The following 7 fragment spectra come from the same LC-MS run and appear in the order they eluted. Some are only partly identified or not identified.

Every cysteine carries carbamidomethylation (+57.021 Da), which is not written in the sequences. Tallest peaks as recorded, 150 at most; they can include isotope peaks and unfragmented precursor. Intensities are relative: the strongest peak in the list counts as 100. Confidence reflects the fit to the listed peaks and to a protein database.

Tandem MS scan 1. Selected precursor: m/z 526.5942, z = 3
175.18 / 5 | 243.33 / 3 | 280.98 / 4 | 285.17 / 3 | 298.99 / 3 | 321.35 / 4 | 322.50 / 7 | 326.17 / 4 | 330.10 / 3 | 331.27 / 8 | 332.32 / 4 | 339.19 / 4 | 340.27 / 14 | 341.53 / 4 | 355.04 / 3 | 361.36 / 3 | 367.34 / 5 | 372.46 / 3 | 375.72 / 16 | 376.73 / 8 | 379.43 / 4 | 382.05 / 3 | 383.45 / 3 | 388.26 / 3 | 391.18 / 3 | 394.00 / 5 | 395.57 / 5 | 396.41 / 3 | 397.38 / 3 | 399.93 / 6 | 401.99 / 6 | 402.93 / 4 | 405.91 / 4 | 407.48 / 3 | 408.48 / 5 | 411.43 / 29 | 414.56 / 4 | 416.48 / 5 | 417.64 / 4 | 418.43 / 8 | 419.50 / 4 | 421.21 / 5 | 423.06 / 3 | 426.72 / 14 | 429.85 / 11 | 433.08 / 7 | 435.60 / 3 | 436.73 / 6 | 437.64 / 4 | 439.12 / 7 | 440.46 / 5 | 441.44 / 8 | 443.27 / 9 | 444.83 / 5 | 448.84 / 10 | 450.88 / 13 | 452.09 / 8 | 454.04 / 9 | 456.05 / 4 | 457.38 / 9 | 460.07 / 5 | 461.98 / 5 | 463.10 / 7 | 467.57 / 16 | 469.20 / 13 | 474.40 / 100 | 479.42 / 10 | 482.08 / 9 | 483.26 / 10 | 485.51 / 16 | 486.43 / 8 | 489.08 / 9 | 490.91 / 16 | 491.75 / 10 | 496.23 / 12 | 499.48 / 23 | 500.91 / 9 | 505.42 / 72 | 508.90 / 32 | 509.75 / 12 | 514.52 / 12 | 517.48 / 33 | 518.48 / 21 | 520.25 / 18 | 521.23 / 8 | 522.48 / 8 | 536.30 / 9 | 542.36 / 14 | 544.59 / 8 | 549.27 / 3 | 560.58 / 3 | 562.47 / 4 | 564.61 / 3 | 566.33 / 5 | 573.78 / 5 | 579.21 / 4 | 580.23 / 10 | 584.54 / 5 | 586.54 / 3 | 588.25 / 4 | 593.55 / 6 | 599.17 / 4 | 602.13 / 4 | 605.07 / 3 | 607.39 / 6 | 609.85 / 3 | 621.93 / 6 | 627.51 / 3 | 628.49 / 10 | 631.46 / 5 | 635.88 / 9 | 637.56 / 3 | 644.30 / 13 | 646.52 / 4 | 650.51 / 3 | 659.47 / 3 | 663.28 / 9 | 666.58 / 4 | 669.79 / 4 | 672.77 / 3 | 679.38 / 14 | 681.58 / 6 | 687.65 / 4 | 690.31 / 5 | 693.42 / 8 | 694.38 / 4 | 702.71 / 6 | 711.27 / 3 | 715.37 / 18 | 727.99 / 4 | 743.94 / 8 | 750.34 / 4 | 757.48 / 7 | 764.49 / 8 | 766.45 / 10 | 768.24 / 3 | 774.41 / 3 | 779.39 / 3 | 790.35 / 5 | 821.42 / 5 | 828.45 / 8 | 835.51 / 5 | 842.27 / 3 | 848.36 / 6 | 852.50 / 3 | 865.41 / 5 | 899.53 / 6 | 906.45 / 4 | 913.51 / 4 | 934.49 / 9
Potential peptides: {"RSNPSHAALHNAM(ox)R": "strong"}
Identified fragments:
175.18 → y1
644.30 → y5
757.48 → y6
828.45 → y7
899.53 → y8
542.36 → b5
679.38 → b6
750.34 → b7
375.72 → b7^2
821.42 → b8
411.43 → b8^2
934.49 → b9
536.30 → b10^2
340.27 → b6^2 or b3-H2O

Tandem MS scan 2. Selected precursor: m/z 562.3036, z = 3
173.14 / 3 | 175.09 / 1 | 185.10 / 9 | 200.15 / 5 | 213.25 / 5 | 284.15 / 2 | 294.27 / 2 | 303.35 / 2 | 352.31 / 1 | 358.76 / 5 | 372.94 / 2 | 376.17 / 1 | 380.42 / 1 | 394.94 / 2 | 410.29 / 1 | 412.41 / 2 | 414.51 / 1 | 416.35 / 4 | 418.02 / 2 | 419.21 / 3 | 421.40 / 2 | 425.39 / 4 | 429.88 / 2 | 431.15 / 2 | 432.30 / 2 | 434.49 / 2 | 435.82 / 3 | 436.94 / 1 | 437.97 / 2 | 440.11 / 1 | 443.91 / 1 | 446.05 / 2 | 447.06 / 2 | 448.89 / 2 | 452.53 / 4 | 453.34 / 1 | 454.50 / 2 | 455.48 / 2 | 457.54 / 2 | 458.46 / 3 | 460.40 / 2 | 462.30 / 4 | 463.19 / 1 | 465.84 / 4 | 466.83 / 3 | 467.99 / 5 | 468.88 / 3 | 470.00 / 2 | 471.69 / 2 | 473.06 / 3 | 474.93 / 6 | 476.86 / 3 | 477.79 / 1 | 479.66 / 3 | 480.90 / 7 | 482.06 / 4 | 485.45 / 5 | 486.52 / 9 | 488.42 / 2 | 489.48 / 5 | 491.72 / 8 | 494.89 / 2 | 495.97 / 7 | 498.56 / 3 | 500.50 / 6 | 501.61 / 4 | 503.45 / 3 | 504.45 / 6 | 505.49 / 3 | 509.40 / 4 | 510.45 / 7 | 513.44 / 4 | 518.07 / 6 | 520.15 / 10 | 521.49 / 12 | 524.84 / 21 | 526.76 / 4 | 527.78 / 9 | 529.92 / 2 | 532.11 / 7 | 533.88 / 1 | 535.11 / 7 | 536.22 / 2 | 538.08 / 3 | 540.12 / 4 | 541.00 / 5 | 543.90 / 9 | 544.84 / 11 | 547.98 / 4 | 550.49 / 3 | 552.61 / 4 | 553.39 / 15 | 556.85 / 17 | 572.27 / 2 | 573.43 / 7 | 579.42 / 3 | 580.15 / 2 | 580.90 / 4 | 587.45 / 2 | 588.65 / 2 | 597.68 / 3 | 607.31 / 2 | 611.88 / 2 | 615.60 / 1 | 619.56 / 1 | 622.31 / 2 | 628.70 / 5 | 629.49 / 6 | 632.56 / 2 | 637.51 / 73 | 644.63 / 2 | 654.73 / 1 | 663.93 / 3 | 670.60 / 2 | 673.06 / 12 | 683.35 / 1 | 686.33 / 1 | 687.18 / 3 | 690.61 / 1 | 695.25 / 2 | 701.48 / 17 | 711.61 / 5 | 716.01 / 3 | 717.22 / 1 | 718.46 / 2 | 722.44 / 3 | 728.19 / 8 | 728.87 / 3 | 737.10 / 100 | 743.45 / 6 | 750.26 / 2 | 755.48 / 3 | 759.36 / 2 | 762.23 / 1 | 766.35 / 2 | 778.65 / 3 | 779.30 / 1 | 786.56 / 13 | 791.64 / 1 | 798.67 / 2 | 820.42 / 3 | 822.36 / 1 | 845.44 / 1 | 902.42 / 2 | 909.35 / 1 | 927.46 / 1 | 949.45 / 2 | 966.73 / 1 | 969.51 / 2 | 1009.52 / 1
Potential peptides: {"IVAKPSEEDEQRRK": "very strong"}
Identified fragments:
637.51 → y10^2
701.48 → y11^2
737.10 → y12^2
786.56 → y13^2
524.84 → y13^3
213.25 → b2
412.41 → b4
509.40 → b5
969.51 → b9
185.10 → a2

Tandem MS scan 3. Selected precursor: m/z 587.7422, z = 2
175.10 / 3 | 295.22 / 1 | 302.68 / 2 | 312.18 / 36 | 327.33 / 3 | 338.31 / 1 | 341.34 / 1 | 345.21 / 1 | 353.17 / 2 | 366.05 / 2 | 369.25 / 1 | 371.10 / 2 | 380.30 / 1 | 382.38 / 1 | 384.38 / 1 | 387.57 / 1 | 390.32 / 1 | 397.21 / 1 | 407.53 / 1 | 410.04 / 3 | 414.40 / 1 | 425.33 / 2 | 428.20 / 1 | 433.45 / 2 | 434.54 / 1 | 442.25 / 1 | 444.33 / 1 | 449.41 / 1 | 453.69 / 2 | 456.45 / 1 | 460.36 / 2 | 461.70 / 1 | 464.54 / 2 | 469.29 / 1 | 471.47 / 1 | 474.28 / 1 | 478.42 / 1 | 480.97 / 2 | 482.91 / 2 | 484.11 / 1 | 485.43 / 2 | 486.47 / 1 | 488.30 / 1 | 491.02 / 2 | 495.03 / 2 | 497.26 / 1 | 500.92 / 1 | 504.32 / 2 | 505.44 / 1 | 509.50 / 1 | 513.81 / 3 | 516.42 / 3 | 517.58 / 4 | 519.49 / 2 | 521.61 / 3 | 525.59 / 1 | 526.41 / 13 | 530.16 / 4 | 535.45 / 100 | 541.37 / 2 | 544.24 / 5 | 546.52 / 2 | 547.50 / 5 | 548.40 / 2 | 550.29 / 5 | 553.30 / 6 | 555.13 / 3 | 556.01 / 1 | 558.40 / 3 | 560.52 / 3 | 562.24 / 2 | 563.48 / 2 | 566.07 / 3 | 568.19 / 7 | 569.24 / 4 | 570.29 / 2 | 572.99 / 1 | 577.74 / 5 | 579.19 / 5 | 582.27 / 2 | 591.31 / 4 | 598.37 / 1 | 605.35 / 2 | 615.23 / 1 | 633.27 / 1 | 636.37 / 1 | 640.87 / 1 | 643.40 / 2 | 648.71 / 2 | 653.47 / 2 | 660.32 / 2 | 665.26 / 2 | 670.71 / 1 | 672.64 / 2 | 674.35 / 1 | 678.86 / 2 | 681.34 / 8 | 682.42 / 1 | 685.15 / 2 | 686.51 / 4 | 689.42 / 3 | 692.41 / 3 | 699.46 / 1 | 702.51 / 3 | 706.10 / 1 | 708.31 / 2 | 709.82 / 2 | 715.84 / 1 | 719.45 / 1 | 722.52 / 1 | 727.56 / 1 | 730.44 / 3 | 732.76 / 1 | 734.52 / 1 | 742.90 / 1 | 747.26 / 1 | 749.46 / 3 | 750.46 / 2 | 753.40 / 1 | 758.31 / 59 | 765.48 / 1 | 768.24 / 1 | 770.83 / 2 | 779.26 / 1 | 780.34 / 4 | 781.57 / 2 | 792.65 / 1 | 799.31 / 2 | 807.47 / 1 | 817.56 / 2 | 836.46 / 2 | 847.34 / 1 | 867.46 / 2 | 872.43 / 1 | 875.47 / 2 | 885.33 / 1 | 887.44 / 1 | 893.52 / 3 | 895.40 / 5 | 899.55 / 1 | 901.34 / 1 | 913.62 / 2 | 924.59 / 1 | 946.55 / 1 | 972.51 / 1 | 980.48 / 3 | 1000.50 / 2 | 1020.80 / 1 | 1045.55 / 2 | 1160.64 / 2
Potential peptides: no confident match

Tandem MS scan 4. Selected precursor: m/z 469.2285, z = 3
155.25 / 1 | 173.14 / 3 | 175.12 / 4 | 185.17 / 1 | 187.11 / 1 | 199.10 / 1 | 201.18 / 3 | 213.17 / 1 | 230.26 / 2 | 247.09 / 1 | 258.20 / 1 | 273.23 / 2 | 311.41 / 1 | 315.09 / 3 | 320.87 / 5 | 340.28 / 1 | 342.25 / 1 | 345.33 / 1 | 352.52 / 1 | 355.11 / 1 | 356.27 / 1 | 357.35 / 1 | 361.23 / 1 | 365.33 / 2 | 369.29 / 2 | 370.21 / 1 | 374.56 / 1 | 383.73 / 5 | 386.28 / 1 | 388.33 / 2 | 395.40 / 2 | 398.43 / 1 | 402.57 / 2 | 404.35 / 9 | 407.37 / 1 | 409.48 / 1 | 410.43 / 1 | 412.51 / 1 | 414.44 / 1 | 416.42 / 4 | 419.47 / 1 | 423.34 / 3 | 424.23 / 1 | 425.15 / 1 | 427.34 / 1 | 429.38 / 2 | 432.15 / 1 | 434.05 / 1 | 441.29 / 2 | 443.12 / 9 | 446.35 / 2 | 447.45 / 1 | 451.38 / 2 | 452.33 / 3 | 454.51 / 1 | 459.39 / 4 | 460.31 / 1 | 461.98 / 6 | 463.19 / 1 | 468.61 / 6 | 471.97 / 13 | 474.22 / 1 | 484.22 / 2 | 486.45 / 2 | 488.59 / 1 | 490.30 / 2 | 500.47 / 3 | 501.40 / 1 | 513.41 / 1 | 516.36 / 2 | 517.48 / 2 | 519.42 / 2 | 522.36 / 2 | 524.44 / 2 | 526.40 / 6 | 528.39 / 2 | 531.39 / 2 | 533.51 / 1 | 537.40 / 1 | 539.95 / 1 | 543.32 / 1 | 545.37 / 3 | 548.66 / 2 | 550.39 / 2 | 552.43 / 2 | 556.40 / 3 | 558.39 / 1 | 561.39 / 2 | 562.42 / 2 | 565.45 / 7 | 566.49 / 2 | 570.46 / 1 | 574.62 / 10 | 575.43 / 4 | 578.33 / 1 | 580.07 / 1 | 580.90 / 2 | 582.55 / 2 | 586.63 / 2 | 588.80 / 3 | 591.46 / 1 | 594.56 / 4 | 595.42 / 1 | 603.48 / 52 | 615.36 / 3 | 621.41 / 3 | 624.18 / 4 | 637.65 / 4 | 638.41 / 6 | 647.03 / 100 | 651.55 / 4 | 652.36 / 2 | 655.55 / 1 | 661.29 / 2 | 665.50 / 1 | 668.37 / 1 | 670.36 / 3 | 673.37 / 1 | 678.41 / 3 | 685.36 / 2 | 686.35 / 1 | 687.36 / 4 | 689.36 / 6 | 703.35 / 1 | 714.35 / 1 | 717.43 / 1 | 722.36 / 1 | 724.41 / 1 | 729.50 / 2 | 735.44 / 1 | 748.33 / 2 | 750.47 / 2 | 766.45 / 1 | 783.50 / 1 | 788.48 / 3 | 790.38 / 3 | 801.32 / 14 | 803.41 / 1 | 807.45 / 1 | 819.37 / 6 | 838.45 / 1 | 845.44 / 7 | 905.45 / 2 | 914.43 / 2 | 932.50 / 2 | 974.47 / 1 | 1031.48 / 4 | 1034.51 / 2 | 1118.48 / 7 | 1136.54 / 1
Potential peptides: {"ISGPEDFDRVDR": "very strong"}
Identified fragments:
175.12 → y1
545.37 → y4
404.35 → y6^2
526.40 → y8^2
574.62 → y9^2
603.48 → y10^2
647.03 → y11^2
201.18 → b2
484.22 → b5
173.14 → a2

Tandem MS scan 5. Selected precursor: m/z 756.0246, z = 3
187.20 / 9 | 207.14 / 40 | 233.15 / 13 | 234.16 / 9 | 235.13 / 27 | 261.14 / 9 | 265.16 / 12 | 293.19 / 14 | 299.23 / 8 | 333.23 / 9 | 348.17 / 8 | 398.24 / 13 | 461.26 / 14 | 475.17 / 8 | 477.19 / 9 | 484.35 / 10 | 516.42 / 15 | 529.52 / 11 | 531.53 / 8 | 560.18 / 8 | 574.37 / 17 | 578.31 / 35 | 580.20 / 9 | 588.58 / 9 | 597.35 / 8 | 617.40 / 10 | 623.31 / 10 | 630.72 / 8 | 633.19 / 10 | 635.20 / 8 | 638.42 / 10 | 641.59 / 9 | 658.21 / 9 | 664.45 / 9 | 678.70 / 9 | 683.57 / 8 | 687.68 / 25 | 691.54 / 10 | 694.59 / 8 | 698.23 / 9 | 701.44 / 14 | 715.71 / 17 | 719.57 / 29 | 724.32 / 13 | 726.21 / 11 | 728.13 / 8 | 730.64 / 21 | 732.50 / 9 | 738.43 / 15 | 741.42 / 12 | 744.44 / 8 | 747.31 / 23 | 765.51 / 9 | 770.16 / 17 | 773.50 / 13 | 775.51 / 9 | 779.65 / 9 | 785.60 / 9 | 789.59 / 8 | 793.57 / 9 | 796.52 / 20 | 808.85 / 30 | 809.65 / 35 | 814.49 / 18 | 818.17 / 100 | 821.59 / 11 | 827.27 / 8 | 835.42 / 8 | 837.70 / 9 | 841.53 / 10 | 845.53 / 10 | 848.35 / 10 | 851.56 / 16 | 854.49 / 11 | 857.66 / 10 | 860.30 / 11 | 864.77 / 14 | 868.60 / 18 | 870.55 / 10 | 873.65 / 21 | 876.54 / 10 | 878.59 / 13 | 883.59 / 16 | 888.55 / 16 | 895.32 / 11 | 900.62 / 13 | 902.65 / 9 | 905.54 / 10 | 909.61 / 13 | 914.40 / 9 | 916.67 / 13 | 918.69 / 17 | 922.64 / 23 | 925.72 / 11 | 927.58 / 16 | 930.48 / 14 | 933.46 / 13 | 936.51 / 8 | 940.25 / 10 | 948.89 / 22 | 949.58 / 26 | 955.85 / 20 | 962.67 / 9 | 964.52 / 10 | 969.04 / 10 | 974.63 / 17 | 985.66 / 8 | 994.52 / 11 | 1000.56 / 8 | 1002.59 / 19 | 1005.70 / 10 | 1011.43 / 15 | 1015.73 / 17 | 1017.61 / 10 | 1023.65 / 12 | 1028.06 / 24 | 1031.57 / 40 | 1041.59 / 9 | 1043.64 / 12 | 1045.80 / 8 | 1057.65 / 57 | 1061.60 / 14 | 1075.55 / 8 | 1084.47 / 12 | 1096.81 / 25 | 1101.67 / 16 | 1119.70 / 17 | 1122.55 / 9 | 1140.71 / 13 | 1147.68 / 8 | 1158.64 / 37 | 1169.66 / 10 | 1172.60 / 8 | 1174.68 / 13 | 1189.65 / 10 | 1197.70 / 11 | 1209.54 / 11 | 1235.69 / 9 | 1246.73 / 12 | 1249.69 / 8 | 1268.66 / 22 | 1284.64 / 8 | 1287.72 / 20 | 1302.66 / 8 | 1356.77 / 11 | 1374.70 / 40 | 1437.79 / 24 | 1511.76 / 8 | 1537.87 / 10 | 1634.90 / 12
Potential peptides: unassigned

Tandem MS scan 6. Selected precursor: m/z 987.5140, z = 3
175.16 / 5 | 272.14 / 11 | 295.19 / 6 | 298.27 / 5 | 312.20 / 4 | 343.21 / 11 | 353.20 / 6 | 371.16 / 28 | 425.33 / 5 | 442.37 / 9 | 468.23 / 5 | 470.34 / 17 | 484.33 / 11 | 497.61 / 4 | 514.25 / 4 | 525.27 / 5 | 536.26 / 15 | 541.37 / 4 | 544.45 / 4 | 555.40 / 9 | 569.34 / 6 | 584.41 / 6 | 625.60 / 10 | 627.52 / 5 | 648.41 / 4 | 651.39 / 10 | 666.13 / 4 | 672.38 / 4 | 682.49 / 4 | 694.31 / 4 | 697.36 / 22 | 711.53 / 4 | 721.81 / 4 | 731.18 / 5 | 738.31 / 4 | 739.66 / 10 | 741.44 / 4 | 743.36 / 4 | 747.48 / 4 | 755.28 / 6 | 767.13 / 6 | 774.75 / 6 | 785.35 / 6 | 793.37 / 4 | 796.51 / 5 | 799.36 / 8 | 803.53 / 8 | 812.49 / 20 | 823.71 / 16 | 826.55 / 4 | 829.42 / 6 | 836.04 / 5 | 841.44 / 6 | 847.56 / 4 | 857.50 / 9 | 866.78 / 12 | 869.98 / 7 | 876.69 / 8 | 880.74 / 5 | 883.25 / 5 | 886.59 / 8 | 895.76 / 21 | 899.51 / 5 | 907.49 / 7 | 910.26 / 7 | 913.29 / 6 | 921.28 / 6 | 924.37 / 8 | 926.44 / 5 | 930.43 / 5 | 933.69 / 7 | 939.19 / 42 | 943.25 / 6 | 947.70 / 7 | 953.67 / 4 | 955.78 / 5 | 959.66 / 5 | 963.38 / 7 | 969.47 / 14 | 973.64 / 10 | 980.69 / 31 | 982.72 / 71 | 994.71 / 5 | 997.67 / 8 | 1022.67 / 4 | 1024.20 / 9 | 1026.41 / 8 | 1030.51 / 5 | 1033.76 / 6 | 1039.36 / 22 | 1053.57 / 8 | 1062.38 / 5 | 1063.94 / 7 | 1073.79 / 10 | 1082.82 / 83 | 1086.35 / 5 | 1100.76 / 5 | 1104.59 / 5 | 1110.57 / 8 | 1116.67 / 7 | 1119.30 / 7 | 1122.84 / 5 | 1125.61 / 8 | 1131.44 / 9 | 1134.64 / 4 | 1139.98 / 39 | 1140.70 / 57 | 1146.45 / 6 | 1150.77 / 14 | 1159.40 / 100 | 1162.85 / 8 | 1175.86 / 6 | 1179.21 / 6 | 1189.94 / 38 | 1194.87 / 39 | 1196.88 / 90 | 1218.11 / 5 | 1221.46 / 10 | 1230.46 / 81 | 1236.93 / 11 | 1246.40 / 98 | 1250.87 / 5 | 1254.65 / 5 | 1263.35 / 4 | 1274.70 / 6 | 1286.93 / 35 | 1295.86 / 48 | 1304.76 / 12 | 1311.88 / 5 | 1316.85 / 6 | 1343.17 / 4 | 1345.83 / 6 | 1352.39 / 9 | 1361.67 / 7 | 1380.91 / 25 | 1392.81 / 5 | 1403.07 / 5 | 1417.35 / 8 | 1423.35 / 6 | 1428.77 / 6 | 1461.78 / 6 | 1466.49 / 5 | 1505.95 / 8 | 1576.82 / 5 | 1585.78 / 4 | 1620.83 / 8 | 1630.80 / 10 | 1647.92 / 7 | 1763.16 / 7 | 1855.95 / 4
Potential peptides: {"VGDVVVLDSLSSGSPANLAGSIRDDLTFR": "very strong"}
Identified fragments:
175.16 → y1
536.26 → y4
651.39 → y5
739.66 → y13^2
823.71 → y15^2
866.78 → y16^2
895.76 → y17^2
939.19 → y18^2
982.72 → y19^2
1039.36 → y20^2
1082.82 → y21^2
1139.98 → y22^2
1196.88 → y23^2
1246.40 → y24^2
1295.86 → y25^2
272.14 → b3
371.16 → b4
470.34 → b5
569.34 → b6
997.67 → b10
1104.59 → y9-H2O
886.59 → y17-H2O^2
973.64 → y19-H2O^2
1073.79 → y21-H2O^2
353.20 → b4-H2O
343.21 → a4
969.47 → a10

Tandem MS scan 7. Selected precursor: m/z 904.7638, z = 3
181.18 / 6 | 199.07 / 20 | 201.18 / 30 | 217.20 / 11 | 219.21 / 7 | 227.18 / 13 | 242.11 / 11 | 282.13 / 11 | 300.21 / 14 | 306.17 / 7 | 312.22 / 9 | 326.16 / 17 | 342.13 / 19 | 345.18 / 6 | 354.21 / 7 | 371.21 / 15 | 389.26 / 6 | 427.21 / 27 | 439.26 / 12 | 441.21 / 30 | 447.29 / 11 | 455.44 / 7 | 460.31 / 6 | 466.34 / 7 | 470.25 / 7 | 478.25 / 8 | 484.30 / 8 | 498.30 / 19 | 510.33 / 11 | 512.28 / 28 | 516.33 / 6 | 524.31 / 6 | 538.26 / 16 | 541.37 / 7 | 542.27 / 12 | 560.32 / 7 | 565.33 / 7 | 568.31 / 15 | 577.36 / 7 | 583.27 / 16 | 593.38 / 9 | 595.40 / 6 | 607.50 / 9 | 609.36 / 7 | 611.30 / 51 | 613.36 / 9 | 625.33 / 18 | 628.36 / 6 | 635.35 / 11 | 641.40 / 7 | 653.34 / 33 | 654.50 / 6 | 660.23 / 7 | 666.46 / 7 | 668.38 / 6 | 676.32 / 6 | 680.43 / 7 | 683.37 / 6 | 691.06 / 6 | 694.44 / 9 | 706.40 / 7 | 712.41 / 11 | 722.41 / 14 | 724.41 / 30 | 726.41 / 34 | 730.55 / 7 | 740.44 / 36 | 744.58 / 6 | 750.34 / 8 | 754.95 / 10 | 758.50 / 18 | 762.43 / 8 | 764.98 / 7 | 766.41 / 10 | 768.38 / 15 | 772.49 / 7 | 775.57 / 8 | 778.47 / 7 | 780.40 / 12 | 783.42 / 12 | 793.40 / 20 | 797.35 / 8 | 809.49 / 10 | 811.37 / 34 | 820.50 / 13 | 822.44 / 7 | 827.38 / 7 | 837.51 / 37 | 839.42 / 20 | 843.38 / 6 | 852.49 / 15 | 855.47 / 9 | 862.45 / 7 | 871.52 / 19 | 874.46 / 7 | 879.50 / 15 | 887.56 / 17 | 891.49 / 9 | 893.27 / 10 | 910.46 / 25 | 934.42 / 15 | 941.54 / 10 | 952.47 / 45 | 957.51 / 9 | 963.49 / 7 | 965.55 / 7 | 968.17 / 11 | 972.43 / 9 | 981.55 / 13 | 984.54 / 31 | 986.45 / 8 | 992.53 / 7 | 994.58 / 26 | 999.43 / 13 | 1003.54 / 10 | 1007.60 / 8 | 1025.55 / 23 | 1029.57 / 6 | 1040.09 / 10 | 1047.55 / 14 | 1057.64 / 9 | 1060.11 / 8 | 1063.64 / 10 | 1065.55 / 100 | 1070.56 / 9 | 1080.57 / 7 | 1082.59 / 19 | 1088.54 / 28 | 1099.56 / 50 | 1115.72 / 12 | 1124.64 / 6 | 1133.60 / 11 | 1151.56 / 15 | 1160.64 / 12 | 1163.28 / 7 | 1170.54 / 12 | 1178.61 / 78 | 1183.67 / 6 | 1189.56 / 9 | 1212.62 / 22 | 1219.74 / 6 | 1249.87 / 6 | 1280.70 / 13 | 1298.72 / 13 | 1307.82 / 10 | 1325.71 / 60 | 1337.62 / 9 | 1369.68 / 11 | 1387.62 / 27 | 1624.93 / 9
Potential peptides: {"LIDPEPDVDALFPTTPLDDAVDGSEA": "very strong"}
Identified fragments:
219.21 → y2
306.17 → y3
478.25 → y5
577.36 → y6
1088.54 → y11
1189.56 → y12
1387.62 → y14
227.18 → b2
439.26 → b4
568.31 → b5
780.40 → b7
879.50 → b8
994.58 → b9
1065.55 → b10
1178.61 → b11
1325.71 → b12
1624.93 → b15
345.18 → y4-H2O
1047.55 → b10-H2O
1160.64 → b11-H2O
852.49 → b16-H2O^2

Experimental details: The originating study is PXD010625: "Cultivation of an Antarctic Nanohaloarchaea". Sample details: run type: fraction series; organism: Candidatus Nanohaloarchaeum antarcticus with Halorubrum lacusprofundi (enrichment co-culture); material: cells (whole cell protein extract); extract: SDS-PAGE gel slice, in-gel trypsin digest; fraction: gel slice below 52 kDa. Peptides were generated by digestion with trypsin. MS/MS acquired on Orbitrap Fusion Lumos. Fragments were measured at unit resolution, so match them within 0.5 m/z.